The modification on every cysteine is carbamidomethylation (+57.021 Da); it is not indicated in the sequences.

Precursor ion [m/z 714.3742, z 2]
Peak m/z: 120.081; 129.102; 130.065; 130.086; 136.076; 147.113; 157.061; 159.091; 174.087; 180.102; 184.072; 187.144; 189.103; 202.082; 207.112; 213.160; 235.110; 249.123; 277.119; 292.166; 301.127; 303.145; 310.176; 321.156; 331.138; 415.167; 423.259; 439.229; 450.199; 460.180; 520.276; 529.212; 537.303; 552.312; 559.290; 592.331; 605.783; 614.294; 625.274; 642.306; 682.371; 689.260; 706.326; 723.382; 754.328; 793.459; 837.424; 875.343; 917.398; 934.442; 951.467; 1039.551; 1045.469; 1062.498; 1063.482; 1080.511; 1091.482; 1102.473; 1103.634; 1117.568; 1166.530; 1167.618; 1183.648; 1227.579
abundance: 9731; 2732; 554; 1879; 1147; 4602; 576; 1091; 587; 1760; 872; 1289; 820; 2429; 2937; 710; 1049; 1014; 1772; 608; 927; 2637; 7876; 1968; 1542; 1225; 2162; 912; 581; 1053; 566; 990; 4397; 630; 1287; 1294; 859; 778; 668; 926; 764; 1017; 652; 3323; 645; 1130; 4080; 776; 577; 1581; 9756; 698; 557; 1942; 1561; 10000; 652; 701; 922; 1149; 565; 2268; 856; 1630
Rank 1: IM(ox)GAM(ox)VQIITYR
Conf.: 90%
Formula: C62H106N16O18S2
Mass error: +1.8 ppm
Share of listed intensity explained: 8%
Cleavages seen: 5 of 11
Source protein: Eosinophil peroxidase (EPX, P11678)
Taxon: Homo sapiens
Neutral mass: 1426.734 Da
Explained peaks:
136.076 imm(Y)
321.156 y2-NH3
439.229 y3
520.276 y8++
552.312 y4
682.371 precursor-CH4SO++
793.459 y6
1039.551 y8
1167.618 y10
Likely co-fragmented peptide: GGSFENNWNIYK, charge 2, m/z 714.83; its peaks: y1 147.113, b3 202.082, y2 310.176, y3 423.259, y4 537.303, y5 723.382, y6 837.424, y7 951.467, y8 1080.511, y9 1227.579

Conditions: Material from Homo sapiens was analysed. Sample details: material: colon biopsy tissue; clinical group: severe ulcerative colitis; treatment: none (no infliximab history). Proteins were digested with trypsin. Instrument = Orbitrap Exploris 480; fragmentation = HCD.